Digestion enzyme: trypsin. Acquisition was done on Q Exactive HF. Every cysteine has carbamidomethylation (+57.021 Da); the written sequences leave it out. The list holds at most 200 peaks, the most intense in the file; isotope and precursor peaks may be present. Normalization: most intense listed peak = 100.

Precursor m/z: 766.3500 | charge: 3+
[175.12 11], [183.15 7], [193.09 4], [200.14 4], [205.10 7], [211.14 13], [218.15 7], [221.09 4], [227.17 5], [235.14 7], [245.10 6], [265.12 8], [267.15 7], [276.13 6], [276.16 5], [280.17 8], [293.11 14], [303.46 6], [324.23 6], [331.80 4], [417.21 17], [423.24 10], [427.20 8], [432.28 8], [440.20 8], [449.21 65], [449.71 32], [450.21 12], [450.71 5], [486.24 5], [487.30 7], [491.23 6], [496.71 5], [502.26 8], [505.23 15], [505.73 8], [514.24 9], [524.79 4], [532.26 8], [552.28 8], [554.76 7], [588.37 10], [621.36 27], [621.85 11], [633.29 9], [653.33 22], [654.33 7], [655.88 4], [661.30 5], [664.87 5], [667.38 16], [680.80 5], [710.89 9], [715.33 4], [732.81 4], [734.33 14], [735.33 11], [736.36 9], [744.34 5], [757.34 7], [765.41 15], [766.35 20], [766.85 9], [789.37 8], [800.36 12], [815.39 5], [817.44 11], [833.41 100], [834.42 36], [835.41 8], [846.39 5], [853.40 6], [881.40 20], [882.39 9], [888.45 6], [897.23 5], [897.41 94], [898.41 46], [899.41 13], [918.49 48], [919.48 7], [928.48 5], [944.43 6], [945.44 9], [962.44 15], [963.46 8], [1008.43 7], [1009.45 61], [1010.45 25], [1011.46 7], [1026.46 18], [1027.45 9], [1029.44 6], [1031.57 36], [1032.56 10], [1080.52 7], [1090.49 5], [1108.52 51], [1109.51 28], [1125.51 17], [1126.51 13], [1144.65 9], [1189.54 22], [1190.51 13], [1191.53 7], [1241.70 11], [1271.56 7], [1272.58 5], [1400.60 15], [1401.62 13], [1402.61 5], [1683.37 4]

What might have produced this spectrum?
GYGVHGYFQVYEPM[Oxidation]TEFTR - very strong, 99%

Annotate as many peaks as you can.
{"175.12": "y1", "276.16": "y2", "423.24": "y3", "552.28": "y4", "653.33": "y5", "800.36": "y6", "897.41": "y7", "449.21": "y7(2+)", "1026.46": "y8", "221.09": "b2", "514.24": "b5", "734.33": "b7", "881.40": "b8", "1009.45": "b9", "505.23": "b9(2+)", "1108.52": "b10", "554.76": "b10(2+)", "1400.60": "b12", "736.36": "y6-CH4SO", "833.41": "y7-CH4SO", "417.21": "y7-CH4SO(2+)", "440.20": "y7-H2O(2+)", "1008.43": "y8-H2O", "1271.56": "y10-NH3", "496.71": "b9-NH3(2+)", "1090.49": "b10-H2O", "193.09": "a2", "853.40": "a8", "1080.52": "a10", "245.10": "internal PM[Oxidation]", "265.12": "internal YE-CO", "276.13": "internal FQ", "293.11": "internal YE", "449.71": "y7(2+) isotope", "450.21": "y7(2+) 2nd isotope", "450.71": "y7(2+) 3rd isotope", "505.73": "b9(2+) isotope", "654.33": "y5 isotope", "735.33": "b7 isotope", "834.42": "y7-CH4SO isotope", "882.39": "b8 isotope", "898.41": "y7 isotope", "899.41": "y7 2nd isotope", "1010.45": "b9 isotope", "1011.46": "b9 2nd isotope", "1109.51": "b10 isotope"}

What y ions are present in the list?
y1, y2, y3, y4, y5, y6, y7 and y8.

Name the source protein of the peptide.
Catalase (BATR1942_17545, A0ABM5M350), residues 82 to 100.

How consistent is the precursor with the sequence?
With a calculated m/z of 766.3492, the error comes to +1.0 ppm.